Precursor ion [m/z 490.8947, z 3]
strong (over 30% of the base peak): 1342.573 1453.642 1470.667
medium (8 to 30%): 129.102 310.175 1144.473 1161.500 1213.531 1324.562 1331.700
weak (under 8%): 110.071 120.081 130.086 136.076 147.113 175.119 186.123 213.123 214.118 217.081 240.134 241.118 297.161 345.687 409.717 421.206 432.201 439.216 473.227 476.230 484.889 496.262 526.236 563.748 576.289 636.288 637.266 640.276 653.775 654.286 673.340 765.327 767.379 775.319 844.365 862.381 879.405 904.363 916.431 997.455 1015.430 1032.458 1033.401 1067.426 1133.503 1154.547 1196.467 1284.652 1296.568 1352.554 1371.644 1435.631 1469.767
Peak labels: y1 +K (147.113), y2 +Y (310.175), y3 +E (439.216), y8 (997.455), y9^2+ +E (563.748), y10 +S (1213.531), y11 +E (1342.573), b9 (1032.458), b10 +E (1161.500), b11 +Y (1324.562), y1-H2O (129.102), y1-NH3 (130.086), y3-H2O (421.206), b2-H2O (240.134), b2-NH3 (241.118), b9-NH3 (1015.430), b10-NH3 (1144.473), b11-H2O^2+ (653.775), a10 (1133.503), a11 (1296.568), prec-H2O^3+ (484.889), prec (1470.667), immonium Y (136.076)
Candidate peptides: {"KESEASREDEYK": "99%"}
Mods: none
Elemental formula: C60H95N17O26
Monoisotopic mass: 1469.6634 Da
Mass error: -0.8 ppm
Share of listed intensity explained: 60%
Bond coverage: 7 of 11
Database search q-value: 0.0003
Source protein: Protein phosphatase 1 regulatory subunit 12A (Ppp1r12a, Q9DBR7)
Taxon: Mus musculus
Neutral mass: 1469.662 Da

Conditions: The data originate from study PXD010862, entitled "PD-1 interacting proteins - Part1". The sample originates from Mus musculus. Conditions of this sample: material: CD4+ effector T cells; extract: Strep-Tactin affinity purification of PD-1 complexes. Cleavage enzyme: trypsin. MS instrument: Orbitrap Fusion Lumos. Fragment m/z values are singly charged equivalents where a charge could be assigned, and as recorded otherwise.